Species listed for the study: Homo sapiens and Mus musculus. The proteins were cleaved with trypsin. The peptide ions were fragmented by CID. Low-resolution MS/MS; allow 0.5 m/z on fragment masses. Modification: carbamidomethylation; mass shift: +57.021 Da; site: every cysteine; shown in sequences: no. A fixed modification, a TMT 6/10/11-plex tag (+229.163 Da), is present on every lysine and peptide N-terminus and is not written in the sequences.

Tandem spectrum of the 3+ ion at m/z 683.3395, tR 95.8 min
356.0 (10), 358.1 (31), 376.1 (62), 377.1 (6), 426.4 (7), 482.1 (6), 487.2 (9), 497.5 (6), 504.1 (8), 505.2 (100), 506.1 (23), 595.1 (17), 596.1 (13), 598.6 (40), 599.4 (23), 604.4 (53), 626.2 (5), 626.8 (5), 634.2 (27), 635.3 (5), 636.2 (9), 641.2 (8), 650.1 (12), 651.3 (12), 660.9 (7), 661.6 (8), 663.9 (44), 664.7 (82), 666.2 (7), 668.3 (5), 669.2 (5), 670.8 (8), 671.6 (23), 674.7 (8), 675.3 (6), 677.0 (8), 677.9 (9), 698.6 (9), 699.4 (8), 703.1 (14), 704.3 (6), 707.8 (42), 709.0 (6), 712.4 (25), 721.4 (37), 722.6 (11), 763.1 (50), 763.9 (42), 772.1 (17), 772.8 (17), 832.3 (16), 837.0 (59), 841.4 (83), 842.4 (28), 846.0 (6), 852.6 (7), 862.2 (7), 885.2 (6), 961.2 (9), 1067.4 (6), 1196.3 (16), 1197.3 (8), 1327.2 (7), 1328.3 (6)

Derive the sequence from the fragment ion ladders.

The precursor appears at m/z 683.3395 with charge 3+; its neutral mass is 2046.997 Da.

Take water plus a proton (19.018) as the start and read the y series from the C-terminus:
y1 376.1: +357.1 = K(+229.16)
y2 505.2: +129.1 = E
y3 634.2: +129.0 = E
y4 721.4: +87.2 = S
Taking the last y ion from MH+ leaves 1326.6 = a gap that this step does not resolve

b series (read from the N-terminus; start 1.007, a proton):
b1 358.1: +357.1 = Q with the terminal +229.16
b3 641.2: +283.1 = a mass that would fit P + W
b4 712.4: +71.2 = A
b5 841.4: +129.0 = E
b7 1067.4: +226.0 = a mass that would fit E + P, or L/I + L/I
b8 1196.3: +128.9 = E

The complement of y 721.4 lies 131.3 from b 1196.3: M

Result: Q[283.1]AE[226.0]EMSEEK, incomplete where a mass is shown.

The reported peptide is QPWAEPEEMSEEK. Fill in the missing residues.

Gap 283.1 -> PW (283.132)
Gap 226.0 -> PE (226.095)
Calculated mass 2046.997 Da; observed 2046.997 Da.

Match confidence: 0.99
Labelled peaks:
y1	376.1
y2	505.2
y3	634.2
y4	721.4
y8 2+	604.4
y12 2+	846.0
b1	358.1
b3	641.2
b4	712.4
b5	841.4
b7	1067.4
b8	1196.3
b8 2+	598.6
b9 2+	664.7
b10 2+	707.8
b11 2+	772.8
b12 2+	837.0
y2-H2O	487.2
y4-H2O	703.1
y6-H2O 2+	482.1
b11-H2O 2+	763.1
y1 iso1	377.1
y2 iso1	506.1
y3 iso1	635.3
b5 iso1	842.4
b8 iso1	1197.3